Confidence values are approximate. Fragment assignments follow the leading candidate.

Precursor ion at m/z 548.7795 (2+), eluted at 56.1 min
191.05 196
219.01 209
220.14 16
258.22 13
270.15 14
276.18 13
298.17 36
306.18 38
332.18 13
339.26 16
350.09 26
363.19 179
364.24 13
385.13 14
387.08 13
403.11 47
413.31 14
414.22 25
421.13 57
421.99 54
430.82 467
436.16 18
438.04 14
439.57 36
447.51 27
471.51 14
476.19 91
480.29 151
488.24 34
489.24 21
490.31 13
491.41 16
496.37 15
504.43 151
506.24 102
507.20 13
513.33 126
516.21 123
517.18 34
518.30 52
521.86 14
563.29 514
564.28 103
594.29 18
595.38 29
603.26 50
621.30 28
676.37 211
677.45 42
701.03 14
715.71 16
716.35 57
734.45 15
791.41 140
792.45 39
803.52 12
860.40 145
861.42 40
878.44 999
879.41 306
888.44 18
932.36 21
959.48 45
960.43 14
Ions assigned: y2 = 276.18, y3 = 363.19, y4 = 476.19, y5 = 563.29, y6 = 676.37, y7 = 791.41, y8 = 878.44, y9++ = 513.33, b2 = 219.01, b3 = 306.18, b4 = 421.13, b6 = 621.30, y8-H2O = 860.40, y8-H2O++ = 430.82, y9-H2O++ = 504.43, b4-H2O = 403.11, b5-H2O = 516.21, b6-H2O = 603.26, b7-H2O = 716.35, b9-H2O = 932.36, a2 = 191.05, a5 = 506.24, y3 iso1 = 364.24, b5-H2O iso1 = 517.18, y5 iso1 = 564.28, y6 iso1 = 677.45, y7 iso1 = 792.45, y8 iso1 = 879.41
Likeliest peptide: AFSDISISEK
Match confidence: confident
Share of listed intensity explained: 83%; Bond coverage: 8 of 9; From protein: Ribonucleoside-diphosphate reductase (nrdE, Q601P3); Residues: 322-331; Observed mass: 1095.544 Da; Order not shown by the fragments: E9-K10

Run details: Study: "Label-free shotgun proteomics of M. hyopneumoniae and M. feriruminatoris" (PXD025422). The study's record names Mesomycoplasma hyopneumoniae 232 and Mycoplasma feriruminatoris. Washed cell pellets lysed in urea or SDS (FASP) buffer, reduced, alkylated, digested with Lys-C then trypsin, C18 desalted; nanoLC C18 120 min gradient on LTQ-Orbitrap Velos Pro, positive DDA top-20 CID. The sample: strain: 232; material: cells; medium: Hayflick medium without glucose with 0.5% sodium pyruvate; time: 48 h growth. The proteins had been digested by trypsin. How were the spectra acquired? On LTQ Orbitrap Velos, using CID. Fragment masses are of low resolution, good to about 0.5 m/z.